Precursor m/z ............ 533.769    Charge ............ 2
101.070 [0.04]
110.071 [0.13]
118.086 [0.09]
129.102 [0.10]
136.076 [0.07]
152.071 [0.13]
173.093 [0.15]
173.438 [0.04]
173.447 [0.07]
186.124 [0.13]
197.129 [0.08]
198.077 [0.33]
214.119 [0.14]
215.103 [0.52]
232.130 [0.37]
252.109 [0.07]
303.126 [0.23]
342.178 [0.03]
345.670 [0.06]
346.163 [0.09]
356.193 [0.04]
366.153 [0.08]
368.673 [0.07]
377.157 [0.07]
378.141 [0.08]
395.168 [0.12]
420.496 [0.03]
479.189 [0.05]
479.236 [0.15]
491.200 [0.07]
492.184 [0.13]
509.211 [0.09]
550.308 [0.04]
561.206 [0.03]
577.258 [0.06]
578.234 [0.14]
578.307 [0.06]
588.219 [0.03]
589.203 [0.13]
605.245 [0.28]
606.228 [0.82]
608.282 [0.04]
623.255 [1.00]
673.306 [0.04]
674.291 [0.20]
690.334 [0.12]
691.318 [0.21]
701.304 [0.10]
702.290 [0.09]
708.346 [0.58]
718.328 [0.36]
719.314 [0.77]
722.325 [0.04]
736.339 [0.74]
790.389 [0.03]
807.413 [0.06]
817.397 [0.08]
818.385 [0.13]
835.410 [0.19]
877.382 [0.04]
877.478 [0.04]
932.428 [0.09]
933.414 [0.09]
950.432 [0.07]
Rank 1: QEHNNLVNV
Posterior probability: 99%
Mods: none
Theoretical neutral mass: 1065.5203 Da
Protein match: Dystrophin (DMD, P11532)
Neutral mass: 1065.523 Da
Peaks accounted for: b5 = 623.26, b5-17 = 606.23, b6-17 = 719.31, b6 = 736.34, a6 = 708.35, y2-17 = 215.10, y2 = 232.13, b6-18 = 718.33, b5-18 = 605.25, b5-18^2 = 303.13, b7 = 835.41, int. HNNL = 479.24, y2-18 = 214.12, b4-17 = 492.18, b7-17 = 818.39, imm. H = 110.07, b3 = 395.17, b8-17 = 932.43, b4 = 509.21, y1 = 118.09, b7-18 = 817.40, b3-17 = 378.14, int. HNN = 366.15, b4-18 = 491.20, int. HN = 252.11, b3-18 = 377.16, b6^2 = 368.67, a7 = 807.41, a1 = 101.07, int. NNL = 342.18

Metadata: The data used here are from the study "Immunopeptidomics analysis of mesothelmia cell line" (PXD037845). Derived from Homo sapiens. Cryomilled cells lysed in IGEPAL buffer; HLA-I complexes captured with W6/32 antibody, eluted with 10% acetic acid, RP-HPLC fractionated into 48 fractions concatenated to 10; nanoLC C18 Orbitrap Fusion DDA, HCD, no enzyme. Digestion enzyme: none used. The instrument was Orbitrap Fusion.